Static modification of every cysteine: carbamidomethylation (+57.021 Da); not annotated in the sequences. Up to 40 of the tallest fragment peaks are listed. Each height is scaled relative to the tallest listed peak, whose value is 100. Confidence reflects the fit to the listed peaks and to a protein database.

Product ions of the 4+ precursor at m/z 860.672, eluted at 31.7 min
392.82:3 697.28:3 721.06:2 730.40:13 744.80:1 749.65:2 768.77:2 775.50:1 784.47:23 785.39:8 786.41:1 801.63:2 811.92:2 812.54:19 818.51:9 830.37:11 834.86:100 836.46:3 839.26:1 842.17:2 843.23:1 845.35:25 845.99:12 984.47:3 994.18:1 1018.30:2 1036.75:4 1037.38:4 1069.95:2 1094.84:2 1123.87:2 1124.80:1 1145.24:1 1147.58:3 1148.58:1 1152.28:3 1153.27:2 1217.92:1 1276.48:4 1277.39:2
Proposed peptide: no peptide assigned

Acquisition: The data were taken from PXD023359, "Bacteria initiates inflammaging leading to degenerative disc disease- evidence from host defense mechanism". Source organism: Homo sapiens. Experimental condition: clinical group: herniated disc. The peptides result from digestion with trypsin. Fragment spectra were generated by CID and measured on LTQ Orbitrap Velos. MS2 resolution: low (0.5 m/z tolerance).